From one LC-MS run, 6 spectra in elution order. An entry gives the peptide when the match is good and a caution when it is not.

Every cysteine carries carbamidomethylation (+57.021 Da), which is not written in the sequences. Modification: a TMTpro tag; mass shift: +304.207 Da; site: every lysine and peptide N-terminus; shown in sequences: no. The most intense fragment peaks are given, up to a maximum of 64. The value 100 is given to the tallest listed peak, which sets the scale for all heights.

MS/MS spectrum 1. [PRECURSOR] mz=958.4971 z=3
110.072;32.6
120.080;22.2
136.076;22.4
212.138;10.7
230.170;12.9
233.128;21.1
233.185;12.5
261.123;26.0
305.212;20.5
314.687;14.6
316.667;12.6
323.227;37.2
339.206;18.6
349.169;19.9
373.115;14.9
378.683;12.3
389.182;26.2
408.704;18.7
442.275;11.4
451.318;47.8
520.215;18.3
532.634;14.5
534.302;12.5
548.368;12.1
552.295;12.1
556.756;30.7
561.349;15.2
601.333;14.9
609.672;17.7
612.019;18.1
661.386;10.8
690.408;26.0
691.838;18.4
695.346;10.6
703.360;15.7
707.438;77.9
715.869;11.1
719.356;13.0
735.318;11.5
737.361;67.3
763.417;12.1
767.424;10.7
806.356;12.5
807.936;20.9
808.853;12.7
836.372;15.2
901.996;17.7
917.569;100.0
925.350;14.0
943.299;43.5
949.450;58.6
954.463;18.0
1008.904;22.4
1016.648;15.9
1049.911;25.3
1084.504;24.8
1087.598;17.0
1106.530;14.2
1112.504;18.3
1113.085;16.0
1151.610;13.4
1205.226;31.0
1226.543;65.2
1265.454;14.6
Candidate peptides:
- EESSPDYNPYQGVSVPLQQK, probable, 90%
Fragment matches:
110.072;32.6 "?"
120.080;22.2 "?"
136.076;22.4 "imm(Y)"
212.138;10.7 "?"
230.170;12.9 "?"
233.128;21.1 "?"
233.185;12.5 "?"
261.123;26.0 "?"
305.212;20.5 "tag ion"
314.687;14.6 "?"
316.667;12.6 "?"
323.227;37.2 "?"
339.206;18.6 "?"
349.169;19.9 "?"
373.115;14.9 "?"
378.683;12.3 "?"
389.182;26.2 "internal-PYQ"
408.704;18.7 "?"
442.275;11.4 "?"
451.318;47.8 "y1"
520.215;18.3 "?"
532.634;14.5 "?"
534.302;12.5 "?"
548.368;12.1 "?"
552.295;12.1 "?"
556.756;30.7 "?"
561.349;15.2 "?"
601.333;14.9 "?"
609.672;17.7 "?"
612.019;18.1 "?"
661.386;10.8 "?"
690.408;26.0 "y3-NH3"
691.838;18.4 "?"
695.346;10.6 "?"
703.360;15.7 "?"
707.438;77.9 "y3"
715.869;11.1 "?"
719.356;13.0 "b4-H2O"
735.318;11.5 "?"
737.361;67.3 "b4"
763.417;12.1 "?"
767.424;10.7 "y11-NH3^2+"
806.356;12.5 "?"
807.936;20.9 "?"
808.853;12.7 "?"
836.372;15.2 "?"
901.996;17.7 "?"
917.569;100.0 "y5"
925.350;14.0 "?"
943.299;43.5 "?"
949.450;58.6 "b6"
954.463;18.0 "?"
1008.904;22.4 "?"
1016.648;15.9 "y6"
1049.911;25.3 "?"
1084.504;24.8 "a7"
1087.598;17.0 "?"
1106.530;14.2 "?"
1112.504;18.3 "b7"
1113.085;16.0 "?"
1151.610;13.4 "?"
1205.226;31.0 "?"
1226.543;65.2 "b8"
1265.454;14.6 "?"

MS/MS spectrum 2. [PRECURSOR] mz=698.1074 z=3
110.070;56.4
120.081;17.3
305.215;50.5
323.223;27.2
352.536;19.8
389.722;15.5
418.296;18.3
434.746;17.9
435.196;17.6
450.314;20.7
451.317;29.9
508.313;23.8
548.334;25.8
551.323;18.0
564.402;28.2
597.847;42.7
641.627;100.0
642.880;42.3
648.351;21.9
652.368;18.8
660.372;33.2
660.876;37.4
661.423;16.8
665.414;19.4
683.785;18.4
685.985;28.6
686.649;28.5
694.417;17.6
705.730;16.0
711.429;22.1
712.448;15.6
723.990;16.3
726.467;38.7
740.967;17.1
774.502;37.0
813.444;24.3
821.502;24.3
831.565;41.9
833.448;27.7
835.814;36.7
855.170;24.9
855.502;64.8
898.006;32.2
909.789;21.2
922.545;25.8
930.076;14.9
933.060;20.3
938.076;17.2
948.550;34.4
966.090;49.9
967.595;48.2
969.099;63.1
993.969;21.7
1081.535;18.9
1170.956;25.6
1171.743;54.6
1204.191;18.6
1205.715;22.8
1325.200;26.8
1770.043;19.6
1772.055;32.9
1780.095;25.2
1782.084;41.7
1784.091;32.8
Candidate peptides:
- GSVLLFPSRPGLLK, probable, 90%
Fragment matches:
110.070;56.4 "?"
120.081;17.3 "imm(F)"
305.215;50.5 "tag ion"
323.223;27.2 "?"
352.536;19.8 "?"
389.722;15.5 "?"
418.296;18.3 "?"
434.746;17.9 "?"
435.196;17.6 "?"
450.314;20.7 "?"
451.317;29.9 "y1"
508.313;23.8 "?"
548.334;25.8 "b3"
551.323;18.0 "?"
564.402;28.2 "y2"
597.847;42.7 "?"
641.627;100.0 "?"
642.880;42.3 "?"
648.351;21.9 "?"
652.368;18.8 "?"
660.372;33.2 "?"
660.876;37.4 "?"
661.423;16.8 "b4"
665.414;19.4 "?"
683.785;18.4 "?"
685.985;28.6 "?"
686.649;28.5 "?"
694.417;17.6 "?"
705.730;16.0 "?"
711.429;22.1 "?"
712.448;15.6 "?"
723.990;16.3 "?"
726.467;38.7 "?"
740.967;17.1 "?"
774.502;37.0 "b5"
813.444;24.3 "?"
821.502;24.3 "b13^2+"
831.565;41.9 "y5"
833.448;27.7 "?"
835.814;36.7 "?"
855.170;24.9 "?"
855.502;64.8 "?"
898.006;32.2 "?"
909.789;21.2 "?"
922.545;25.8 "?"
930.076;14.9 "?"
933.060;20.3 "?"
938.076;17.2 "?"
948.550;34.4 "?"
966.090;49.9 "?"
967.595;48.2 "?"
969.099;63.1 "?"
993.969;21.7 "?"
1081.535;18.9 "?"
1170.956;25.6 "?"
1171.743;54.6 "y8"
1204.191;18.6 "?"
1205.715;22.8 "?"
1325.200;26.8 "?"
1770.043;19.6 "?"
1772.055;32.9 "?"
1780.095;25.2 "?"
1782.084;41.7 "?"
1784.091;32.8 "?"

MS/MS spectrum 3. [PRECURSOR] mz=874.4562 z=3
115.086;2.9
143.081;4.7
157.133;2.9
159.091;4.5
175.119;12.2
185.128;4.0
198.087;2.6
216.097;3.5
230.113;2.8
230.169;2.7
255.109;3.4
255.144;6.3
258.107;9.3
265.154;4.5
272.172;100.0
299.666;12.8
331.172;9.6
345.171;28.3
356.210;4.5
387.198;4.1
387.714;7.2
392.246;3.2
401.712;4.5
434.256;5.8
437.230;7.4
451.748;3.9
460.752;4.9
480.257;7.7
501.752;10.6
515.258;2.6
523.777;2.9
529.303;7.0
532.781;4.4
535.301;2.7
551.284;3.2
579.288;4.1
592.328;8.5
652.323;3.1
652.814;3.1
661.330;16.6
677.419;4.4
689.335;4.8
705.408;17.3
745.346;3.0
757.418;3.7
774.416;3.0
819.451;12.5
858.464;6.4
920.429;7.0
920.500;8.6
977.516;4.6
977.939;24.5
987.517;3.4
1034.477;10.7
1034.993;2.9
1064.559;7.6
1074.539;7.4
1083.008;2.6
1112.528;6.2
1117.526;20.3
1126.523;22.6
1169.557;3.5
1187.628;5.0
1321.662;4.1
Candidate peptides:
- ETGINTGSQELLSETGISLDPR, secure, 99%
Fragment matches:
115.086;2.9 "?"
143.081;4.7 "?"
157.133;2.9 "?"
159.091;4.5 "?"
175.119;12.2 "y1"
185.128;4.0 "?"
198.087;2.6 "internal-NT-H2O"
216.097;3.5 "internal-NT"
230.113;2.8 "internal-QE-CO"
230.169;2.7 "?"
255.109;3.4 "?"
255.144;6.3 "y2-NH3"
258.107;9.3 "internal-QE"
265.154;4.5 "?"
272.172;100.0 "y2"
299.666;12.8 "?"
331.172;9.6 "?"
345.171;28.3 "?"
356.210;4.5 "?"
387.198;4.1 "y3"
387.714;7.2 "?"
392.246;3.2 "?"
401.712;4.5 "?"
434.256;5.8 "b1"
437.230;7.4 "?"
451.748;3.9 "?"
460.752;4.9 "?"
480.257;7.7 "?"
501.752;10.6 "?"
515.258;2.6 "?"
523.777;2.9 "?"
529.303;7.0 "?"
532.781;4.4 "?"
535.301;2.7 "b2"
551.284;3.2 "?"
579.288;4.1 "?"
592.328;8.5 "b3"
652.323;3.1 "?"
652.814;3.1 "?"
661.330;16.6 "?"
677.419;4.4 "a4"
689.335;4.8 "?"
705.408;17.3 "b4"
745.346;3.0 "?"
757.418;3.7 "y7"
774.416;3.0 "?"
819.451;12.5 "b5"
858.464;6.4 "y8"
920.429;7.0 "?"
920.500;8.6 "b6"
977.516;4.6 "b7"
977.939;24.5 "?"
987.517;3.4 "y9"
1034.477;10.7 "?"
1034.993;2.9 "?"
1064.559;7.6 "b8"
1074.539;7.4 "y10"
1083.008;2.6 "?"
1112.528;6.2 "?"
1117.526;20.3 "?"
1126.523;22.6 "?"
1169.557;3.5 "?"
1187.628;5.0 "y11"
1321.662;4.1 "b10"

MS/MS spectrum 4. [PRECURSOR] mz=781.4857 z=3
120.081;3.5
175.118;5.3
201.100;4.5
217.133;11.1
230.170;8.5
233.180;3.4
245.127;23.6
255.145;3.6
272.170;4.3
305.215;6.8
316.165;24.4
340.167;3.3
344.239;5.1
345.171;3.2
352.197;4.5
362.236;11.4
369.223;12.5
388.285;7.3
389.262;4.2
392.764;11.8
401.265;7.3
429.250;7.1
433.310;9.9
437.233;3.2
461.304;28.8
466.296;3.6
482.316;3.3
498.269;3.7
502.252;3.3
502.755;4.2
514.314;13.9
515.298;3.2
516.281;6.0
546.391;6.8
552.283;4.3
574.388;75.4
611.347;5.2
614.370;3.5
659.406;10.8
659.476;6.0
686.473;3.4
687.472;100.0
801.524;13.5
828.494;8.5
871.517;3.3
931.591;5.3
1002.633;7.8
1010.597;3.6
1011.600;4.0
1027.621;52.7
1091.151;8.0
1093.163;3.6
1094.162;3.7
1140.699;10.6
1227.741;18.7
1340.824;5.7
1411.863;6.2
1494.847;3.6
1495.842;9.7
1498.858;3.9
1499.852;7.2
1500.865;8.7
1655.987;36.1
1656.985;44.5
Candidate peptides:
- GVLIPFALSLPEKPPR, secure, 99%
Fragment matches:
120.081;3.5 "imm(F)"
175.118;5.3 "y1"
201.100;4.5 "?"
217.133;11.1 "internal-PF-CO"
230.170;8.5 "?"
233.180;3.4 "?"
245.127;23.6 "internal-PF"
255.145;3.6 "y2-NH3"
272.170;4.3 "y2"
305.215;6.8 "tag ion"
316.165;24.4 "internal-PFA"
340.167;3.3 "?"
344.239;5.1 "?"
345.171;3.2 "?"
352.197;4.5 "y3-NH3"
362.236;11.4 "b1"
369.223;12.5 "y3"
388.285;7.3 "?"
389.262;4.2 "?"
392.764;11.8 "?"
401.265;7.3 "y4^2+"
429.250;7.1 "internal-IPFA"
433.310;9.9 "a2"
437.233;3.2 "?"
461.304;28.8 "b2"
466.296;3.6 "?"
482.316;3.3 "?"
498.269;3.7 "?"
502.252;3.3 "?"
502.755;4.2 "?"
514.314;13.9 "y6^2+"
515.298;3.2 "?"
516.281;6.0 "internal-PFALS"
546.391;6.8 "a3"
552.283;4.3 "?"
574.388;75.4 "b3"
611.347;5.2 "?"
614.370;3.5 "y8^2+"
659.406;10.8 "internal-PEK"
659.476;6.0 "a4"
686.473;3.4 "?"
687.472;100.0 "b4"
801.524;13.5 "y4"
828.494;8.5 "y12^2+"
871.517;3.3 "?"
931.591;5.3 "b6"
1002.633;7.8 "b7"
1010.597;3.6 "y6-NH3"
1011.600;4.0 "y6-NH3 isotope"
1027.621;52.7 "y6"
1091.151;8.0 "?"
1093.163;3.6 "?"
1094.162;3.7 "?"
1140.699;10.6 "y7"
1227.741;18.7 "y8"
1340.824;5.7 "y9"
1411.863;6.2 "y10"
1494.847;3.6 "?"
1495.842;9.7 "?"
1498.858;3.9 "?"
1499.852;7.2 "?"
1500.865;8.7 "?"
1655.987;36.1 "y12"
1656.985;44.5 "y12 isotope"

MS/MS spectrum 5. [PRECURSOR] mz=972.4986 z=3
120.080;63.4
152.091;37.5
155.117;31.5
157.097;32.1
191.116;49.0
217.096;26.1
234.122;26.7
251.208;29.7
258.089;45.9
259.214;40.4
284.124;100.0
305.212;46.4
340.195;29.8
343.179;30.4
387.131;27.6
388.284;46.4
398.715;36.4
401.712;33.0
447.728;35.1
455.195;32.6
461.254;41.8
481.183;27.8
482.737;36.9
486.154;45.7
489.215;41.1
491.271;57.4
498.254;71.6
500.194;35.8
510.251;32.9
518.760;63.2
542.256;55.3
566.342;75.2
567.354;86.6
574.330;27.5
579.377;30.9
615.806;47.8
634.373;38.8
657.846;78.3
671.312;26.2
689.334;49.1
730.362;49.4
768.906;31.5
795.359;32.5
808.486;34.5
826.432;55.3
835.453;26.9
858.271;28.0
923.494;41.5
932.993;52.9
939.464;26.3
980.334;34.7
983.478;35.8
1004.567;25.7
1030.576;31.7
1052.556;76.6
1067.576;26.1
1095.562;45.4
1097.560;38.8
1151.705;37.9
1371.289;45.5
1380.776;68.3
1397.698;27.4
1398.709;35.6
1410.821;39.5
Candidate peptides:
- EDQFSALGLDPCLLEDELDK, favoured, 75%
Fragment matches:
120.080;63.4 "imm(F)"
152.091;37.5 "?"
155.117;31.5 "?"
157.097;32.1 "?"
191.116;49.0 "?"
217.096;26.1 "?"
234.122;26.7 "?"
251.208;29.7 "?"
258.089;45.9 "?"
259.214;40.4 "?"
284.124;100.0 "?"
305.212;46.4 "tag ion"
340.195;29.8 "?"
343.179;30.4 "?"
387.131;27.6 "?"
388.284;46.4 "?"
398.715;36.4 "?"
401.712;33.0 "?"
447.728;35.1 "?"
455.195;32.6 "?"
461.254;41.8 "?"
481.183;27.8 "?"
482.737;36.9 "?"
486.154;45.7 "?"
489.215;41.1 "?"
491.271;57.4 "?"
498.254;71.6 "?"
500.194;35.8 "?"
510.251;32.9 "?"
518.760;63.2 "?"
542.256;55.3 "?"
566.342;75.2 "y2"
567.354;86.6 "?"
574.330;27.5 "?"
579.377;30.9 "?"
615.806;47.8 "?"
634.373;38.8 "?"
657.846;78.3 "?"
671.312;26.2 "?"
689.334;49.1 "?"
730.362;49.4 "?"
768.906;31.5 "?"
795.359;32.5 "?"
808.486;34.5 "y4"
826.432;55.3 "?"
835.453;26.9 "?"
858.271;28.0 "?"
923.494;41.5 "y5"
932.993;52.9 "?"
939.464;26.3 "?"
980.334;34.7 "?"
983.478;35.8 "?"
1004.567;25.7 "?"
1030.576;31.7 "?"
1052.556;76.6 "y6"
1067.576;26.1 "?"
1095.562;45.4 "b7"
1097.560;38.8 "?"
1151.705;37.9 "?"
1371.289;45.5 "?"
1380.776;68.3 "?"
1397.698;27.4 "?"
1398.709;35.6 "?"
1410.821;39.5 "?"

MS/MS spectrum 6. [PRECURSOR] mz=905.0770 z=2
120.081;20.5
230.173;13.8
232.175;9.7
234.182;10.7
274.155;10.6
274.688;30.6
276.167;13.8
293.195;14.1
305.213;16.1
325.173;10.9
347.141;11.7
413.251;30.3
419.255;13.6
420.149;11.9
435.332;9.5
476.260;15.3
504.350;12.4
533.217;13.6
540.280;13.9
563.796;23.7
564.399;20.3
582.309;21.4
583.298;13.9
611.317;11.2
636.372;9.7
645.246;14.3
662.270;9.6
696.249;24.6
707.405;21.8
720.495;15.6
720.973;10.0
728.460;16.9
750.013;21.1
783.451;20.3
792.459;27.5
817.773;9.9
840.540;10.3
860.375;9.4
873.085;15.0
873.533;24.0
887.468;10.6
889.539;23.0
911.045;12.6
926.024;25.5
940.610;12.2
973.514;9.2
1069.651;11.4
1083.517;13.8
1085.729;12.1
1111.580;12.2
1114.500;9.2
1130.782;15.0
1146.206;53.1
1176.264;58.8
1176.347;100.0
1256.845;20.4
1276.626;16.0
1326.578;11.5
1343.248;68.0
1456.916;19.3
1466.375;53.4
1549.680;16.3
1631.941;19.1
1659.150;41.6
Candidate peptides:
- LNM[+15.9949]ILVQILK, probable, 90%
Fragment matches:
120.081;20.5 "?"
230.173;13.8 "?"
232.175;9.7 "?"
234.182;10.7 "?"
274.155;10.6 "?"
274.688;30.6 "?"
276.167;13.8 "?"
293.195;14.1 "?"
305.213;16.1 "tag ion"
325.173;10.9 "?"
347.141;11.7 "?"
413.251;30.3 "?"
419.255;13.6 "?"
420.149;11.9 "?"
435.332;9.5 "?"
476.260;15.3 "?"
504.350;12.4 "a2"
533.217;13.6 "?"
540.280;13.9 "?"
563.796;23.7 "?"
564.399;20.3 "y2"
582.309;21.4 "?"
583.298;13.9 "?"
611.317;11.2 "?"
636.372;9.7 "?"
645.246;14.3 "?"
662.270;9.6 "?"
696.249;24.6 "?"
707.405;21.8 "?"
720.495;15.6 "?"
720.973;10.0 "?"
728.460;16.9 "b4-CH4SO"
750.013;21.1 "?"
783.451;20.3 "?"
792.459;27.5 "b4"
817.773;9.9 "?"
840.540;10.3 "?"
860.375;9.4 "?"
873.085;15.0 "p-CH4SO^2+"
873.533;24.0 "?"
887.468;10.6 "?"
889.539;23.0 "?"
911.045;12.6 "?"
926.024;25.5 "?"
940.610;12.2 "b6-CH4SO"
973.514;9.2 "?"
1069.651;11.4 "?"
1083.517;13.8 "?"
1085.729;12.1 "?"
1111.580;12.2 "?"
1114.500;9.2 "?"
1130.782;15.0 "y7"
1146.206;53.1 "?"
1176.264;58.8 "?"
1176.347;100.0 "?"
1256.845;20.4 "?"
1276.626;16.0 "?"
1326.578;11.5 "?"
1343.248;68.0 "?"
1456.916;19.3 "?"
1466.375;53.4 "?"
1549.680;16.3 "?"
1631.941;19.1 "?"
1659.150;41.6 "?"

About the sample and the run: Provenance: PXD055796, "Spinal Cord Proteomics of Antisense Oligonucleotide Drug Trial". The analysed material came from Homo sapiens. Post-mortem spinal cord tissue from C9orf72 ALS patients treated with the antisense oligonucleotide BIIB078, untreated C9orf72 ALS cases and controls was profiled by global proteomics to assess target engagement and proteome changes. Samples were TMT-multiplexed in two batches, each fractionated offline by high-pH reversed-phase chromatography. Conditions of this sample: run type: fraction series; material: spinal cord tissue; extract: high-pH reversed-phase peptide fraction; fraction: 58. The peptides result from digestion with trypsin. MS/MS on Orbitrap Astral, fragmentation by HCD.